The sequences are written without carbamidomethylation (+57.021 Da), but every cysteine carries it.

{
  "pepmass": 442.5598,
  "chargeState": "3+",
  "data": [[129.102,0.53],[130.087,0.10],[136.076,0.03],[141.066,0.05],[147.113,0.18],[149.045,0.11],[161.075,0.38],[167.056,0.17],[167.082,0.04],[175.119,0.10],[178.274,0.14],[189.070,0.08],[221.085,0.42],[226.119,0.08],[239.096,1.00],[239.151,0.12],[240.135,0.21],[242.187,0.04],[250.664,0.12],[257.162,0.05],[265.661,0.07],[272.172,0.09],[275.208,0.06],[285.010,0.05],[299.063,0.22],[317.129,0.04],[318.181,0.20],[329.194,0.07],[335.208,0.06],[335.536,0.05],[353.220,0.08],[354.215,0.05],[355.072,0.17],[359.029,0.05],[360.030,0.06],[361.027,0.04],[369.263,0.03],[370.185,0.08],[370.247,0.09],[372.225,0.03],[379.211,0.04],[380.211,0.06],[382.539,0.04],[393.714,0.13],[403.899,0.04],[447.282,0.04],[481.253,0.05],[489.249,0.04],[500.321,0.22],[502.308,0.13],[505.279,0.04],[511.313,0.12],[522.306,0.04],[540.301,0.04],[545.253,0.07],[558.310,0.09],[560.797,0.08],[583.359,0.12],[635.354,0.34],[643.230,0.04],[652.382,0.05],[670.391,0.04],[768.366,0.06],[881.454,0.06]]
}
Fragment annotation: 129.102 [y1-H2O]; 130.087 [y1-NH3]; 147.113 [y1]; 161.075 [a2]; 189.070 [b2]; 250.664 [y4++]; 275.208 [y2]; 317.129 [b3]; 354.215 [internal-PQK]; 370.247 [internal-QKL]; 500.321 [y4]; 505.279 [y8++]; 540.301 [b5-H2O]; 558.310 [b5]; 560.797 [y9-NH3++]; 583.359 [y5-H3PO4]; 670.391 [y6-H3PO4]; 768.366 [y6]; 881.454 [y7]
Candidates:
  GMQKLST[+79.9663]PQKK | 85%
  GMQKLS[+79.9663]TPQKK | 15%
The site of the modification is ambiguous.
Formula: C53H97N16O19PS
Precursor error: +0.1 ppm
Matched intensity: 32%
Cleavages seen: 7 of 10
Order taken from the database: G1-M2, S6-T7, P8-Q9

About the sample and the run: Organisms in this study: Saccharomyces cerevisiae and Homo sapiens. Sample details: extract: phosphopeptides (Fe(III)-IMAC enrichment). The instrument was Orbitrap Fusion Lumos.